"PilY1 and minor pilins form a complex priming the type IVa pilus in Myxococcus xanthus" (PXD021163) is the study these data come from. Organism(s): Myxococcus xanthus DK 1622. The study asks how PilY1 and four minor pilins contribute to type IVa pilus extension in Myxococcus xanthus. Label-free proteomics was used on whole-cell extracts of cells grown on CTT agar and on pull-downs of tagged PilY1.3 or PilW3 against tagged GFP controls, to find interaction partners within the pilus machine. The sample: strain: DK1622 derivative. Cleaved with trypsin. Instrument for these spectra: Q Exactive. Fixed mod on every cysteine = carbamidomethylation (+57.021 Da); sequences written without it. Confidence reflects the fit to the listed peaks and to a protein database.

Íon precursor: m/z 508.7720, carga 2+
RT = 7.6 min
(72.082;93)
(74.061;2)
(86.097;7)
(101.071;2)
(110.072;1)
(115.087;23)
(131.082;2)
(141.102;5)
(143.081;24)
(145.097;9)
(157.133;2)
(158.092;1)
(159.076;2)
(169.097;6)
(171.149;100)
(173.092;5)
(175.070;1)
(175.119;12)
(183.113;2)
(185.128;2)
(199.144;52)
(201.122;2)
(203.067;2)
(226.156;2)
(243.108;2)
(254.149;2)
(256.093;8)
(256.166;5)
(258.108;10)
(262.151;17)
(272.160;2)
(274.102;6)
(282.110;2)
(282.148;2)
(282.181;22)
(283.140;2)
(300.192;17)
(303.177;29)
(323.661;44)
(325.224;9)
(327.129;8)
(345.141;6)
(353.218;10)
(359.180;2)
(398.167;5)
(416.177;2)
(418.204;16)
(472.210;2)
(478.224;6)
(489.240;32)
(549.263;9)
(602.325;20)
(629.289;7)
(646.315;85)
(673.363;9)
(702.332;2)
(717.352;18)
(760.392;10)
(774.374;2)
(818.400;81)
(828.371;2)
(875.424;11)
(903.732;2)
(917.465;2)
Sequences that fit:
* VVTAPASESR - 99%
Mass error: -0.4 ppm; Cleavages seen: 8 of 9; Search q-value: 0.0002; From protein: Fibronectin type III domain protein (MXAN_4796, Q1D315); Residues: 68-77; Precursor neutral mass: 1015.529 Da; Order not shown by the fragments: S7-E8
Peak assignments: y1 +R at 175.12, y2 +S at 262.15, y4 +SE at 478.22, y5 +A at 549.26, y6 +P at 646.32, y6²⁺ at 323.66, y7 +A at 717.35, y7²⁺ at 359.18, y8 +T at 818.40, y9 +V at 917.47, b2 +VV at 199.14, b3 +T at 300.19, y1-NH3 at 158.09, y6-NH3 at 629.29, b3-H2O at 282.18, b4-H2O at 353.22, a2 at 171.15, internal AS-CO at 131.08, internal AP-CO at 141.10, internal TA-CO at 145.10, internal AS at 159.08, internal AP at 169.10, internal TA at 173.09, internal VT-H2O at 183.11, internal VT at 201.12, internal VTA-H2O at 254.15, internal VTA at 272.16, imm V at 72.08, imm T at 74.06
Apparently also in the isolation window: AADSAIADGAR (2+), giving b2 at 143.08, b3 at 258.11, y3 at 303.18, b4 at 345.14, b5 at 416.18, y4 at 418.20, y5 at 489.24, y6 at 602.33, y7 at 673.36, y8 at 760.39, y9 at 875.42